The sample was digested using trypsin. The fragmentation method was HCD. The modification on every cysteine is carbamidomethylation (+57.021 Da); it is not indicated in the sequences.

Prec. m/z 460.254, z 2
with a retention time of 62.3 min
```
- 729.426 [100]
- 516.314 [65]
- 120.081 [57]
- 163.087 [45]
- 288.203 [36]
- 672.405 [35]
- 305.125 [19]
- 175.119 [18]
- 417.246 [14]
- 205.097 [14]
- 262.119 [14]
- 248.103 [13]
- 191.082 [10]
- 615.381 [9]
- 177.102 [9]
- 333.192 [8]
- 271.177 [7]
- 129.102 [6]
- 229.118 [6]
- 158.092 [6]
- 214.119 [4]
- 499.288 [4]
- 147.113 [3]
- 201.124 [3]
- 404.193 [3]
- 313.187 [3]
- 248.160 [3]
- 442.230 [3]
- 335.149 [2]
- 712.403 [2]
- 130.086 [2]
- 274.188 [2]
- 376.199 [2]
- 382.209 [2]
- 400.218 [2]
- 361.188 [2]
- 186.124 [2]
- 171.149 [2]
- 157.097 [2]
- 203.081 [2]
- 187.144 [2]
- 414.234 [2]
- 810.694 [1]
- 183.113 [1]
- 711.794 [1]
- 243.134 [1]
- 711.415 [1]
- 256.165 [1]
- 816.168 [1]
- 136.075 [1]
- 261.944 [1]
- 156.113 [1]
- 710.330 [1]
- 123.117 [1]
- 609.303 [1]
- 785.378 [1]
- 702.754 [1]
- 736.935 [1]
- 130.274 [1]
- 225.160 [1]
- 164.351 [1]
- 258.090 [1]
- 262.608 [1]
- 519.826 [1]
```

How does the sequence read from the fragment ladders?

Neutral mass 918.493 Da (precursor m/z 460.254, 2+).

y series | from C-terminus | start H2O + H+ (19.018):
y1 175.119: +156.101 = R
y2 288.203: +113.084 = L/I
y3 417.246: +129.043 = E
y4 516.314: +99.068 = V
y5 615.381: +99.067 = V
y6 672.405: +57.024 = G
y7 729.426: +57.021 = G
Spacing between the final y ion and MH+: 190.07 = F with the terminal +43.01

b ladder, read from the N-terminal end, beginning with a proton (1.007):
b1 191.082: +190.075 = F with the terminal +43.01
b2 248.103: +57.021 = G
b3 305.125: +57.022 = G
b4 404.193: +99.068 = V

Record: peptide (+43.01)-FGGVVELR, matched; mass 918.492 Da, calculated. Telling L from I takes more than these masses.

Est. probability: 99%
Explained peaks:
120.081 → imm(F)
129.102 → int GV-CO
157.097 → int GV
158.092 → y1-NH3
163.087 → a1
175.119 → y1
191.082 → b1
201.124 → int VE-CO
214.119 → int GGV
229.118 → int VE
243.134 → int EL
248.103 → b2
256.165 → int GVV
271.177 → y2-NH3
288.203 → y2
305.125 → b3
313.187 → int GGVV
376.199 → a4
400.218 → y3-NH3
404.193 → b4
417.246 → y3
499.288 → y4-NH3
516.314 → y4
615.381 → y5
672.405 → y6
711.415 → y7-H2O
712.403 → y7-NH3
729.426 → y7